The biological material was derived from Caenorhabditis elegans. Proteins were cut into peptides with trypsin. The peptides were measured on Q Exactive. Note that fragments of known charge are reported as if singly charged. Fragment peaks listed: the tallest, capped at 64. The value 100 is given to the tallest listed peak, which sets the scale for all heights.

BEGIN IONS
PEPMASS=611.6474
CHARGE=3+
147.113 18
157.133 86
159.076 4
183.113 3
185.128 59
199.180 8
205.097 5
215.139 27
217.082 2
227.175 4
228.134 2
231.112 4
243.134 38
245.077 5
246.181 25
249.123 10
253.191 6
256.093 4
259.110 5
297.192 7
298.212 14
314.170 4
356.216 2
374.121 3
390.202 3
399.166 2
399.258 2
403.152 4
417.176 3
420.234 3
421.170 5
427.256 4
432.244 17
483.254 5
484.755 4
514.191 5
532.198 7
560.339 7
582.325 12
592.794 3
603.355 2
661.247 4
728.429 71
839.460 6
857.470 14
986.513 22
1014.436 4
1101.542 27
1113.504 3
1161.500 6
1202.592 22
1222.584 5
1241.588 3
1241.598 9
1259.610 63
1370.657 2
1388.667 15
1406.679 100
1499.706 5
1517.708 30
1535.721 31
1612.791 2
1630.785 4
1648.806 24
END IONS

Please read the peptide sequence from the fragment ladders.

With m/z 611.6474 and charge 3+, the precursor has a neutral mass of 1831.920 Da.

For the y series, read from the C-terminus and start from water plus a proton (19.018):
y1 147.113: +128.095 = K
y2 246.181: +99.068 = V
y(n) 432.244: +186.063 = a gap, perhaps W, or A + D, or E + G
y(n) 560.339: +128.095 = K
y(n) 728.429: +168.090 = a gap, perhaps A + P
y(n) 857.470: +129.041 = E
y(n) 986.513: +129.043 = E
y(n) 1101.542: +115.029 = D
y(n) 1202.592: +101.050 = T
y(n) 1259.610: +57.018 = G
y(n) 1406.679: +147.069 = F
y(n) 1535.721: +129.042 = E
y(n) 1648.806: +113.085 = L/I
Remaining mass between the last y ion and MH+: 184.12 = a gap, perhaps A + L/I

b series, read from the N-terminus, starting from a proton (1.007):
b2 185.128: +184.121 = a gap, perhaps A + L/I
b3 298.212: +113.084 = L/I
b4 427.256: +129.044 = E

The steps fix (184.121 Da)LEFGTDEE(168.090 Da)K(186.063 Da)VK, where a mass stands for residues that they leave open. I and L are not distinguished.

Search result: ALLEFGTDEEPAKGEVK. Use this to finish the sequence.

- AL: calculated 184.121, observed 184.121
- PA: calculated 168.090, observed 168.090
- GE: calculated 186.064, observed 186.063
Calculated mass 1831.920 Da; observed 1831.920 Da.

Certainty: secure, 99%
Matched peaks: 147.113: y1 +K, 246.181: y2 +V, 432.244: y4 +GE, 560.339: y5 +K, 728.429: y7 +PA, 857.470: y8 +E, 986.513: y9 +E, 1101.542: y10 +D, 1202.592: y11 +T, 1259.610: y12 +G, 1406.679: y13 +F, 1535.721: y14 +E, 1648.806: y15 +L, 185.128: b2 +AL, 298.212: b3 +L, 427.256: b4 +E, 839.460: y8-18, 420.234: y8-18^2, 484.755: y9-18^2, 592.794: y11-18^2, 1241.598: y12-18, 1388.667: y13-18, 1517.708: y14-18, 1630.785: y15-18, 157.133: a2, 399.258: a4, 159.076: internal-GT, 199.180: internal-LL-28, 205.097: internal-FG, 215.139: internal-LE-28, 217.082: internal-TD, 227.175: internal-LL, 243.134: internal-LE, 245.077: internal-DE, 297.192: internal-PAK, 356.216: internal-LLE, 374.121: internal-DEE, 390.202: internal-LEF, 421.170: internal-FGTD, 483.254: internal-PAKGE, 582.325: internal-PAKGEV